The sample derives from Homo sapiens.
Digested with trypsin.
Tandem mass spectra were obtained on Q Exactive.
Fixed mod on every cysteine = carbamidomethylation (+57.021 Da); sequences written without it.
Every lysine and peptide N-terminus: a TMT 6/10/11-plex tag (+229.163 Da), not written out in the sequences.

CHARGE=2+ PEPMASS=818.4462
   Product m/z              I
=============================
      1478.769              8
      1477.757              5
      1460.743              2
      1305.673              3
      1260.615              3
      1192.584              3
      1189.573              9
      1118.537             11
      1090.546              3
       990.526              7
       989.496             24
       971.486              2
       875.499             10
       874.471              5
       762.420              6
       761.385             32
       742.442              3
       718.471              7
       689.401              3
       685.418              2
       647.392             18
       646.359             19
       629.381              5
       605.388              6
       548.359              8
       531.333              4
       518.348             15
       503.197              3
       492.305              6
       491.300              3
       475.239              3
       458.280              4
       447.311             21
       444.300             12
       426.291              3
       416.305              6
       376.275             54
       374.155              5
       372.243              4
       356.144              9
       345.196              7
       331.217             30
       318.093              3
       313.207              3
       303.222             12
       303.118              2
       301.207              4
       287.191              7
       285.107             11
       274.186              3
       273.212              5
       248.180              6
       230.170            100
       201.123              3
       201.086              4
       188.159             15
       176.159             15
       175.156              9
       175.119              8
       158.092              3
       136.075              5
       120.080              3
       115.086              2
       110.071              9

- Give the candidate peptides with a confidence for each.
  TLSDDLDEAAK (99%)

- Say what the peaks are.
  y1 376.275, y2 447.311, y3 518.348, y4 647.392, y5 762.420, y6 875.499, y7 990.526, y9 1192.584, y10 1305.673, b1 331.217, b2 444.300, b3 531.333, b4 646.359, b5 761.385, b6 874.471, b7 989.496, b8 1118.537, b9 1189.573, b10 1260.615, y4-H2O 629.381, b2-H2O 426.291, b7-H2O 971.486, a1 303.222, a2 416.305, a8 1090.546, internal EA 201.086, internal LS 201.123, internal SDD 318.093, tag ion 230.170

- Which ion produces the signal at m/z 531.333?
  The signal at m/z 531.333 is annotated b3: the first 3 residues (TLS), charge 1+.

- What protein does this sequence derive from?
  RNA cytidine acetyltransferase (NAT10, Q9H0A0), residues 932 to 942.